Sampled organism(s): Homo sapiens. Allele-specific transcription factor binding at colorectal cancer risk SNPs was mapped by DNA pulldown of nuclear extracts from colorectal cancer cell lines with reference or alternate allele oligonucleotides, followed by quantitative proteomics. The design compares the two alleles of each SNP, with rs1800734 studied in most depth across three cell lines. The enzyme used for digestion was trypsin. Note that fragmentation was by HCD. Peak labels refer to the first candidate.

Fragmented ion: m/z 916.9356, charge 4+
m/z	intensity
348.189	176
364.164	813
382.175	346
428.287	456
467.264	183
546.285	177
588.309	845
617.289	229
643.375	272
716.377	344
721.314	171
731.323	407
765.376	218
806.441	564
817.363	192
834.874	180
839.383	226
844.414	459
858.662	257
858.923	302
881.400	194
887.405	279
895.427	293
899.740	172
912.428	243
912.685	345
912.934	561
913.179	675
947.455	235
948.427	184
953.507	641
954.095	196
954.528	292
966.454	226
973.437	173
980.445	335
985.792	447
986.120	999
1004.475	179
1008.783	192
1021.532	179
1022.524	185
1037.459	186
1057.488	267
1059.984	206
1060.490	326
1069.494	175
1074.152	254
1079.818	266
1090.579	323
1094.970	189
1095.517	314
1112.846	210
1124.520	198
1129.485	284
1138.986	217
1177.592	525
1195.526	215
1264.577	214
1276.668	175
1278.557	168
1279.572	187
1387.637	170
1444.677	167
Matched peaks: 348.189 -> internal-SFL, 364.164 -> b3-18, 382.175 -> b3, 428.287 -> y4, 643.375 -> y6, 765.376 -> b13(2+), 806.441 -> y7, 912.428 -> prec-18(4+), 912.685 -> prec-17(4+), 912.934 -> prec-17(4+) iso1, 913.179 -> prec-17(4+) iso2, 953.507 -> y8, 985.792 -> y26(3+), 986.120 -> y26(3+) iso1, 1004.475 -> y18(2+), 1021.532 -> b9, 1037.459 -> b18(2+), 1057.488 -> y28(3+), 1059.984 -> y19-17(2+), 1060.490 -> y19-17(2+) iso1, 1079.818 -> b28(3+), 1090.579 -> y9, 1094.970 -> b19(2+), 1129.485 -> b20-18(2+), 1177.592 -> y10, 1276.668 -> y11, 1279.572 -> b23-17(2+)
Putative IDs:
1) FSFLSKPVDENHQQDGDEDSLVSHFYTNPIAK | 0.90
Precursor mass error: +0.4 ppm; Source protein: Nuclear pore complex protein Nup98-Nup96 (NUP98, P52948); Residues: 634-665; Neutral mass: 3663.713 Da